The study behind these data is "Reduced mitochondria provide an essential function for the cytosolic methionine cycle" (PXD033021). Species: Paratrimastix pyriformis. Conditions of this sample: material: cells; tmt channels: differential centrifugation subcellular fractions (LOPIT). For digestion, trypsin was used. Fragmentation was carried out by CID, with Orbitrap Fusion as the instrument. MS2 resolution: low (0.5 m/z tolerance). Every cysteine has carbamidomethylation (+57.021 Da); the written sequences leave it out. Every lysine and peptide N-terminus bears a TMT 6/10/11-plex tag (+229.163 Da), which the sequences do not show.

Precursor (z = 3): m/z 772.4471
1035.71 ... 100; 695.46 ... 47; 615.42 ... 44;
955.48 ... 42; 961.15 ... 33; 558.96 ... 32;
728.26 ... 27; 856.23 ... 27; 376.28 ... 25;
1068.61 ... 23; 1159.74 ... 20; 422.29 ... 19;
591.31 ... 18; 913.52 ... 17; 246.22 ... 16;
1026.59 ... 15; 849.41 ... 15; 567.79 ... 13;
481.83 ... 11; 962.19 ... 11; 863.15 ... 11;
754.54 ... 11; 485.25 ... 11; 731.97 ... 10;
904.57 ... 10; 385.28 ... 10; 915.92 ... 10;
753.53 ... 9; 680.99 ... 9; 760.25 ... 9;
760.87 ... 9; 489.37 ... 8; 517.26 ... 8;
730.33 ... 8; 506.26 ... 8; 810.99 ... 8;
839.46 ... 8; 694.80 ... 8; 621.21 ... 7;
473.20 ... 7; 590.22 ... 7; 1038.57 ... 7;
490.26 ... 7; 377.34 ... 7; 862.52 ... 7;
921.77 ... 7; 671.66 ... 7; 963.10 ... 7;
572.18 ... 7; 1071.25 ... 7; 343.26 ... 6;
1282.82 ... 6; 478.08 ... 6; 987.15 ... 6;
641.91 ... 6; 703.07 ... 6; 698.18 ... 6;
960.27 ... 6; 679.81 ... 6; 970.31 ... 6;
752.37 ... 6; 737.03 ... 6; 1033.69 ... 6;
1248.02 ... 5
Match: LAAPLPGLATLLVQHTEDAR
How sure: 0.99
Modified residues: only the fixed ones; Chemical formula: C101[13C]4H176N27[15N]O30; Calculated monoisotopic mass: 2314.3212 Da; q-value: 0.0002; Measured neutral mass: 2314.319 Da
Assigned peaks:
- 246.22: y2 +AR
- 728.26: y6
- 856.23: y7 +Q
- 955.48: y8 +V
- 1068.61: y9 +L
- 1282.82: y11 +TL
- 641.91: y11^2
- 810.99: y15^2
- 915.92: y17^2 +PL
- 987.15: y19^2 +AA
- 343.26: b1 +L
- 485.25: b3 +AA
- 695.46: b5 +PL
- 849.41: b7 +PG
- 481.83: b8^2 +L
- 1033.69: b9 +A
- 517.26: b9^2
- 567.79: b10^2 +T
- 680.99: b12^2 +LL
- 863.15: b15^2 +VQH
- 913.52: b16^2 +T
- 1035.71: b18^2 +ED
- 1071.25: b19^2 +A
- 473.20: y4-17
- 753.53: y14-18^2
- 558.96: b10-18^2
- 615.42: b11-18^2
- 904.57: b16-18^2
- 1026.59: b18-18^2
- 591.31: y5 or y10^2